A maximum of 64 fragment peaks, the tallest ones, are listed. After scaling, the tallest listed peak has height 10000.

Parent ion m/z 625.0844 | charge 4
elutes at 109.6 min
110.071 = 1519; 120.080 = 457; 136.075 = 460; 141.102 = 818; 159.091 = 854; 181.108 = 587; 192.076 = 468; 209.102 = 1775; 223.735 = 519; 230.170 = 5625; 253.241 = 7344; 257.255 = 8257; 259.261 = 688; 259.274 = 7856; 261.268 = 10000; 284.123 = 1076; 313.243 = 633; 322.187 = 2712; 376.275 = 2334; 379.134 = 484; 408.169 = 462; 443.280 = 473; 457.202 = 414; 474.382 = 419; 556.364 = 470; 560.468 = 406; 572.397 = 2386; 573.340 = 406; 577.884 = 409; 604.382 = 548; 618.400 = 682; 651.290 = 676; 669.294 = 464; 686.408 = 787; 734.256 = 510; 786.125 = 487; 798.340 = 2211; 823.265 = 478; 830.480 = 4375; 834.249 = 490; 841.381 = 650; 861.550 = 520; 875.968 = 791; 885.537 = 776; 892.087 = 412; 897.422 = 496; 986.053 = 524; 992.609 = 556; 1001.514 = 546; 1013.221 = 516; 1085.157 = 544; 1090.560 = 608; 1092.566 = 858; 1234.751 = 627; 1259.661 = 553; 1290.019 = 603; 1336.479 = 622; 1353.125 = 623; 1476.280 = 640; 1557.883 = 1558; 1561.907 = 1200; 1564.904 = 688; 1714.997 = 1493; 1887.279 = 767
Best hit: AHLMSEEVPADWDSK(tmt)PVK(tmt), good, 90%
PTMs: a TMT 6/10/11-plex tag on K15 and a TMT 6/10/11-plex tag on K18; Mass error: -0.1 ppm; Bond coverage: 7 of 17; Observed mass: 2496.308 Da; Order taken from the database: A1-H2, M4-E6, P9-K15, P16-V17
What each peak is: 110.071 is imm H, 159.091 is imm W, 181.108 is a2+, 209.102 is b2+, 230.170 is cleaved tag, 322.187 is b3+, 376.275 is y1+, 572.397 is y3+, 651.290 is b6-H2O+, 669.294 is b6+, 798.340 is b7+, 897.422 is b8+

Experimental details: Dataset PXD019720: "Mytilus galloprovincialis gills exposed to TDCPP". The sample is from Mytilus galloprovincialis. The sample: run type: fraction series; material: gills; mixed conditions: control, solvent control (acetone) and TDCPP 10 µg/L at 7 and 28 days; extract: high pH reversed-phase peptide fraction; fraction: fraction 5. Protease: trypsin. Measured on LTQ Orbitrap Elite.